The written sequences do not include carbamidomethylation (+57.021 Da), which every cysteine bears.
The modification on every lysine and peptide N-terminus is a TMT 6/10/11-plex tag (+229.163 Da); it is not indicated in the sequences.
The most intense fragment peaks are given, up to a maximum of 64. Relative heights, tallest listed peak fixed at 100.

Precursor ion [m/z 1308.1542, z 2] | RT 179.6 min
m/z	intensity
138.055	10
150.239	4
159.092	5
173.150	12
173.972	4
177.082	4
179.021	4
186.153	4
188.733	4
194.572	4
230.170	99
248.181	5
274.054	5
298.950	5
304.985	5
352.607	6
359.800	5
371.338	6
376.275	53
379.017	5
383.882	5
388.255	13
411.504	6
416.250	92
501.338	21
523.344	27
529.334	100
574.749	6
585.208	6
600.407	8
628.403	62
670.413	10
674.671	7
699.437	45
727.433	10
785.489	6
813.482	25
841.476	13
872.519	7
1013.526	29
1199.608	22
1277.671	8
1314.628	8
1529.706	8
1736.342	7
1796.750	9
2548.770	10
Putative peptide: WLVANSWNTDWGDNGFFK (prob. 0.99)
Theoretical neutral mass: 2614.3011 Da | Precursor mass error: -2.8 ppm | Intensity explained: 79% | Bond coverage: 13 of 17 | Protein: Cathepsin B (CTSB, P07858) | Organism: Homo sapiens | Termini: one end was not made by the enzyme
Explained peaks: 159.09 (immonium W) | 230.17 (tag ion) | 376.28 (y1) | 388.26 (a1) | 416.25 (b1) | 501.34 (a2) | 523.34 (y2) | 529.33 (b2) | 600.41 (a3) | 628.40 (b3) | 670.41 (y3) | 699.44 (b4) | 727.43 (y4) | 785.49 (a5) | 813.48 (b5) | 841.48 (y5) | 1013.53 (y7) | 1199.61 (y8) | 1314.63 (y9)

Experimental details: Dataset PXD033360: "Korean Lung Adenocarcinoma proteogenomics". Sample organism: Homo sapiens. Sample conditions: material: lung tissue; clinical group: never-smoker lung adenocarcinoma without EGFR or ALK alteration; extract: tryptic peptides, high-pH reversed-phase fraction, global proteome; fraction: 23. The peptides come from proteins digested with trypsin. Acquired on Q Exactive with HCD.